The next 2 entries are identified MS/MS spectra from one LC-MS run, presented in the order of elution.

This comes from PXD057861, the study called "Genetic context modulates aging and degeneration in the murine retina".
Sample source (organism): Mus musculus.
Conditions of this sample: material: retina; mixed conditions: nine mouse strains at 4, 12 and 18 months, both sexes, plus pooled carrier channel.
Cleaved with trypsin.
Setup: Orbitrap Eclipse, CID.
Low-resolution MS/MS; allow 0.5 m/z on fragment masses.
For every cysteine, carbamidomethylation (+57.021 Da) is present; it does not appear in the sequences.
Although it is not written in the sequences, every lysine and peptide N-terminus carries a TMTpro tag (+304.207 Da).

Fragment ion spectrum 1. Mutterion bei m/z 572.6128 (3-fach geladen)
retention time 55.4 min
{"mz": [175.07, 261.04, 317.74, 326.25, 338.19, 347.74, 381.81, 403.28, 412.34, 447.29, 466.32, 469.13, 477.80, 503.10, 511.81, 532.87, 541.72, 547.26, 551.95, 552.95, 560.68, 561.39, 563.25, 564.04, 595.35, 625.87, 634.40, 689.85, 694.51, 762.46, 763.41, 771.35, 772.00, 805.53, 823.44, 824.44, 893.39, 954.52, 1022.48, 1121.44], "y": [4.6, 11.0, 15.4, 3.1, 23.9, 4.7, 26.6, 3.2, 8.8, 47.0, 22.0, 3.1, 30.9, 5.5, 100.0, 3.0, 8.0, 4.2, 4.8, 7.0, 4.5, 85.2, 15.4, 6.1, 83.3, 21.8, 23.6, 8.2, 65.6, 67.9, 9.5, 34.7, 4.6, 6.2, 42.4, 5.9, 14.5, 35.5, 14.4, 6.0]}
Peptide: EEAQMEVEQYR (99%)
Cleavages seen: 9 of 10 | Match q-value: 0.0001 | Organism: Mus musculus
Peak annotations:
y1	175.07
y2	338.19
y3	466.32
y4	595.35
y5	694.51
y5++	347.74
y6	823.44
y6++	412.34
y7	954.52
y7++	477.80
y8++	541.72
b2	563.25
b3	634.40
b3++	317.74
b4	762.46
b4++	381.81
b5	893.39
b5++	447.29
b6	1022.48
b6++	511.81
b7++	561.39
b8++	625.87
b9++	689.85
b10++	771.35
y6-H2O	805.53
y6-H2O++	403.28
y8-H2O++	532.87
b4 isotope	763.41
y6 isotope	824.44

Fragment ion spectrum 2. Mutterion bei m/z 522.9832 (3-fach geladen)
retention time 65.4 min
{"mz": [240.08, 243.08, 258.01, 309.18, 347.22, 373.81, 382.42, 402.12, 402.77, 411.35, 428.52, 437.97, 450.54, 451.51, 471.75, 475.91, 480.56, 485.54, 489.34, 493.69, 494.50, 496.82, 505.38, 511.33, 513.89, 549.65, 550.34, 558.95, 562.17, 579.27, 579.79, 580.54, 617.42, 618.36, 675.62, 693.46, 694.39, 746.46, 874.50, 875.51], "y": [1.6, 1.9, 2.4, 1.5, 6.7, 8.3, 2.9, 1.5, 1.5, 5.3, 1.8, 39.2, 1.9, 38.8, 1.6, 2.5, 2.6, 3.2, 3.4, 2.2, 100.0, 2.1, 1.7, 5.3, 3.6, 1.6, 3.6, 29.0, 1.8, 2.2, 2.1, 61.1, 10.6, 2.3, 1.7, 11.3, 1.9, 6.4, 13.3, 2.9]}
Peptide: ALQEQLEK (99%)
Cleavages seen: 6 of 7 | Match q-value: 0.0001 | Organism: Mus musculus
Peak annotations:
y1	451.51
y2	580.54
y3	693.46
y3++	347.22
y4++	411.35
y5++	475.91
b2	489.34
b3	617.42
b4	746.46
b4++	373.81
b5	874.50
b5++	437.97
b6++	494.50
b7++	558.95
b3 isotope	618.36
y3 isotope	694.39
b5 isotope	875.51